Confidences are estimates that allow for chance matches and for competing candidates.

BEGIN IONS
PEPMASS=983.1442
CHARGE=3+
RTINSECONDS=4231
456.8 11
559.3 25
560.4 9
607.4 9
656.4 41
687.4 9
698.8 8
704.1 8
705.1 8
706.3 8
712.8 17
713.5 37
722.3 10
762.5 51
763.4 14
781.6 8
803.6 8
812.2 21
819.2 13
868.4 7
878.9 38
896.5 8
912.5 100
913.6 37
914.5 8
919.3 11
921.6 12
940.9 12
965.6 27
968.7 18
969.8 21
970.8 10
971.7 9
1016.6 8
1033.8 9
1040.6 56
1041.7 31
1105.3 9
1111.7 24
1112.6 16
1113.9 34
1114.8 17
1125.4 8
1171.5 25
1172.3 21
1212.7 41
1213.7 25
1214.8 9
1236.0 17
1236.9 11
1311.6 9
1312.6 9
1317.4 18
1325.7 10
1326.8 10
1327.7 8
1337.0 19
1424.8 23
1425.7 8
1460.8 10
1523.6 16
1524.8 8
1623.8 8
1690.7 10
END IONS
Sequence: [Carbamidomethyl]-AGEYEDC[Carbamidomethyl]KDADLVVITAGAPQKPGETR (prob. 55%); or AGE[Carbamidomethyl]YEDC[Carbamidomethyl]KDADLVVITAGAPQKPGETR (prob. 10%)
Marked peaks, assuming the first: 559.3 y5; 687.4 y6; 912.5 y8; 456.8 y8 2+; 1040.6 y10; 1111.7 y11; 1212.7 y12; 1325.7 y13; 1424.8 y14; 819.2 y16 2+; 969.8 y19 2+; 1033.8 y20 2+; 1113.9 y21 2+; 1171.5 y22 2+; 1236.0 y23 2+; 1317.4 y24 2+; 878.9 y24 3+; 921.6 y25 3+; 607.4 b5; 722.3 b6; 1125.4 b9; 1311.6 b11; 656.4 b11 2+; 1523.6 b13; 812.2 b14 2+; 868.4 b15 2+; 1337.0 b25 2+; 965.6 y9-H2O; 712.8 b12 2+ or y14 2+; 762.5 y15 2+ or b13 2+; 560.4 y5 isotope; 913.6 y8 isotope; 1041.7 y10 isotope; 1112.6 y11 isotope; 1213.7 y12 isotope; 1312.6 b11 isotope; 1425.7 y14 isotope; 1524.8 b13 isotope

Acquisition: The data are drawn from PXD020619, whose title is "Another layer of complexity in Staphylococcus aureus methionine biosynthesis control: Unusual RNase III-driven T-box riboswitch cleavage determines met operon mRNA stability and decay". The sample was prepared from Staphylococcus aureus subsp. aureus str. Newman. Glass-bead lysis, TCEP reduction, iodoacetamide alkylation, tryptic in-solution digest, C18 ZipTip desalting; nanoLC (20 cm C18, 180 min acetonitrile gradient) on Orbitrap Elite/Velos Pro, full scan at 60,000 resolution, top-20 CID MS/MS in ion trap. Sample conditions: strain: Newman; material: cells; medium: chemically defined medium without methionine; treatment: methionine addition after methionine deprivation; dose: 10 mM methionine; time: 240 min after methionine addition; method: Orbitrap Elite, label-free. Enzyme: trypsin. Fragment ions were generated by CID. The fragment scans are low resolution (about ±0.5 m/z).